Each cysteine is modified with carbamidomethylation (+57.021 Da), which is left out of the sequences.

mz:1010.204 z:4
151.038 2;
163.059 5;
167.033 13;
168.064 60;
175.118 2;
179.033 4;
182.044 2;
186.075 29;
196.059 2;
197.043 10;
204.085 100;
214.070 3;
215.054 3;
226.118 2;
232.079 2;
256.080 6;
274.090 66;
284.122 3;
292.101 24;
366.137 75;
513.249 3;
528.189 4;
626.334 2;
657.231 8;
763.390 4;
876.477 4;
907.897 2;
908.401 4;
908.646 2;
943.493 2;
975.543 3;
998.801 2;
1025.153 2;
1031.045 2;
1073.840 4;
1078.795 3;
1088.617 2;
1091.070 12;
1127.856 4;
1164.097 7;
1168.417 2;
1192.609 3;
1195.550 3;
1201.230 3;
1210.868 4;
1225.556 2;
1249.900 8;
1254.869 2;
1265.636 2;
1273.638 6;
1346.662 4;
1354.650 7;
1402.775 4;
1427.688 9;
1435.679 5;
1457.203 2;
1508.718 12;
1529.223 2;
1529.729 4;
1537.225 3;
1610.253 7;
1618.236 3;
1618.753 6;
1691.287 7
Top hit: NSFN[Glycan:HexNAc4Hex5Fuc1NeuAc1]ISNLLVLHLSHNR
Match probability: 0.90
Elemental formula: C166H269N33O82
Calculated monoisotopic mass: 4036.7894 Da
Bonds covered: 8 of 16
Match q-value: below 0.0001
Residues the ladder does not order: N1-I5, S6-L8, S14-N16
Annotated peaks:
151.038 2 (?);
163.059 5 (?);
167.033 13 (?);
168.064 60 (HexNAc-2H2O oxonium);
175.118 2 (y1);
179.033 4 (?);
182.044 2 (?);
186.075 29 (HexNAc-H2O oxonium);
196.059 2 (?);
197.043 10 (?);
204.085 100 (HexNAc oxonium);
214.070 3 (?);
215.054 3 (?);
226.118 2 (?);
232.079 2 (?);
256.080 6 (?);
274.090 66 (NeuAc-H2O oxonium);
284.122 3 (?);
292.101 24 (NeuAc oxonium);
366.137 75 (HexHexNAc oxonium);
513.249 3 (y4);
528.189 4 (Hex2HexNAc oxonium);
626.334 2 (y5);
657.231 8 (HexHexNAcNeuAc oxonium);
763.390 4 (y6);
876.477 4 (y7);
907.897 2 (?);
908.401 4 (?);
908.646 2 (?);
943.493 2 (?);
975.543 3 (y8);
998.801 2 (?);
1025.153 2 (?);
1031.045 2 (?);
1073.840 4 (?);
1078.795 3 (?);
1088.617 2 (y9);
1091.070 12 (Y1^2+);
1127.856 4 (?);
1164.097 7 (Y1+Fuc^2+);
1168.417 2 (?);
1192.609 3 (Y2^2+);
1195.550 3 (?);
1201.230 3 (?);
1210.868 4 (?);
1225.556 2 (?);
1249.900 8 (?);
1254.869 2 (?);
1265.636 2 (Y2+Fuc^2+);
1273.638 6 (Y3^2+);
1346.662 4 (?);
1354.650 7 (Y4^2+);
1402.775 4 (y12);
1427.688 9 (?);
1435.679 5 (Y5^2+);
1457.203 2 (?);
1508.718 12 (?);
1529.223 2 (?);
1529.729 4 (?);
1537.225 3 (?);
1610.253 7 (?);
1618.236 3 (?);
1618.753 6 (?);
1691.287 7 (?)

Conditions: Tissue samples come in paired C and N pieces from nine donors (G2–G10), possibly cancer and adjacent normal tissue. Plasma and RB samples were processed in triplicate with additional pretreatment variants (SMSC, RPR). The proteins had been digested by trypsin. For these spectra the fragmentation method was HCD.